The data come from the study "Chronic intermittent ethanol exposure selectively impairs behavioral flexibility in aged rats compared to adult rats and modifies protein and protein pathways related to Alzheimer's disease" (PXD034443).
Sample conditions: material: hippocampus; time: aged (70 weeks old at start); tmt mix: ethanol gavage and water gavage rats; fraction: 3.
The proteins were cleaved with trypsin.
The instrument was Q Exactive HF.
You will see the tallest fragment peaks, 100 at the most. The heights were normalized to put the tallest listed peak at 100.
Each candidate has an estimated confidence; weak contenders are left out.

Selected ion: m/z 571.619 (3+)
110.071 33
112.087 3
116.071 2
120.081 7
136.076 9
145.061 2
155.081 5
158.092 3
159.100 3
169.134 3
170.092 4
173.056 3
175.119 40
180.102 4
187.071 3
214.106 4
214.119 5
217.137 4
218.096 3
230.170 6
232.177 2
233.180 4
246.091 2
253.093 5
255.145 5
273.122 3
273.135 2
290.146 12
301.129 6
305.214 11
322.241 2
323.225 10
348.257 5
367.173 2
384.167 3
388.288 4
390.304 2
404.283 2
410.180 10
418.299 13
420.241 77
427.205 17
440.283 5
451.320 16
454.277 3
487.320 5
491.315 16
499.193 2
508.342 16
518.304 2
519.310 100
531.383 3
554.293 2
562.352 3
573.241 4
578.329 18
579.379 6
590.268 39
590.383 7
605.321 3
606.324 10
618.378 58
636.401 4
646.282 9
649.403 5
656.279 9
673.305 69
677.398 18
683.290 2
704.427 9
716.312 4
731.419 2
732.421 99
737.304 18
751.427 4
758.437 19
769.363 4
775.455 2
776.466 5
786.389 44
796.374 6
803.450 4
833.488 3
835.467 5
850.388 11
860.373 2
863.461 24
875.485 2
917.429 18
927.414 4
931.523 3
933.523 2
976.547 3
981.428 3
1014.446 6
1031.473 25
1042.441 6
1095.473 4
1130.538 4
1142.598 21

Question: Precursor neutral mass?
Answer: Computed: 1711.835 Da. Method: (m/z − 1.00728) × 3.

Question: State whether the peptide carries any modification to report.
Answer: Yes, specifically a TMTpro tag on the N-terminus and oxidation on M7.

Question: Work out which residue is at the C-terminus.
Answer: Residue: arginine (R).

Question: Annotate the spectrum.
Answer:
imm. H: 110.071
imm. R-NH3: 112.087
imm. Y: 136.076
y1-NH3: 158.092
y1: 175.119
y3²⁺: 214.106
int(VN): 214.119
int(NM-CO): 218.096
int(NM): 246.091
int(HD): 253.093
y2-NH3: 273.122
int(YH-CO): 273.135
y2: 290.146
int(YH): 301.129
tag ion: 305.214
y3-NH3: 410.180
b1: 420.241
y3: 427.205
a2: 491.315
b2: 519.310
y4-NH3: 573.241
y4: 590.268
a3: 590.383
b3: 618.378
y5-CH4SO: 673.305
a4: 704.427
b4: 732.421
y5: 737.304
y6-CH4SO: 786.389
a5: 835.467
y6: 850.388
b5: 863.461
y7-CH4SO: 917.429
b6: 976.547
y7: 981.428
y8-CH4SO: 1031.473
y8: 1095.473
y9-CH4SO: 1130.538

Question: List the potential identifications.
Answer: [TMTpro]-DVVNMLM[Oxidation]YHDR - 0.99